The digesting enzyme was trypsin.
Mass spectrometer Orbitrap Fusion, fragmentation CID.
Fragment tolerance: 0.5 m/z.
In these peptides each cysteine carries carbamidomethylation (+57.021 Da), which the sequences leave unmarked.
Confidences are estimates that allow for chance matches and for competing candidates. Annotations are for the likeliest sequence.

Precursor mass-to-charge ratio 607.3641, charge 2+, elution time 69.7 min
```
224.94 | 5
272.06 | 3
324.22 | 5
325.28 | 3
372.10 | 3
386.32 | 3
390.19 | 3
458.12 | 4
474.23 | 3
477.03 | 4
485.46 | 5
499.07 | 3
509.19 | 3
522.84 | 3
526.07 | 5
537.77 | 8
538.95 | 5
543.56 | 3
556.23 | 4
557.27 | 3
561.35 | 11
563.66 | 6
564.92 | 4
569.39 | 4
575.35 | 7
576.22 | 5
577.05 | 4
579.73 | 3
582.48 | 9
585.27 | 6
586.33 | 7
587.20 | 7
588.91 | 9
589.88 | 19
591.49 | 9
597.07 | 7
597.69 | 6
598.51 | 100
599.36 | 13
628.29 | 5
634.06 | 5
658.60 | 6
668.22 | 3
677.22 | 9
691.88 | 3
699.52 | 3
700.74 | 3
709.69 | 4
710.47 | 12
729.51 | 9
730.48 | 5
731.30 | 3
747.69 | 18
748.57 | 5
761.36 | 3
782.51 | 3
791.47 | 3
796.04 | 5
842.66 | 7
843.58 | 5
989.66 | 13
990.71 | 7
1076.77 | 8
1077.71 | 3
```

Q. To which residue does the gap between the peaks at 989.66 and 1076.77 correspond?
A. A residue mass of 87.03, that of serine (S), matches the observed gap of 87.11.

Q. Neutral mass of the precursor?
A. A neutral mass of 1212.714 Da follows from (m/z − 1.00728) × 2.

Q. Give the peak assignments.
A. 729.51 -> y(7) | 842.66 -> y(8) +I | 989.66 -> y(9) +F | 1076.77 -> y(10) +S | 485.46 -> b(4) | 598.51 -> parent-H2O 2+ | 730.48 -> y(7) M+1 | 990.71 -> y(9) M+1 | 1077.71 -> y(10) M+1

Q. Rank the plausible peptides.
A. HSFIASLLGIR (99%)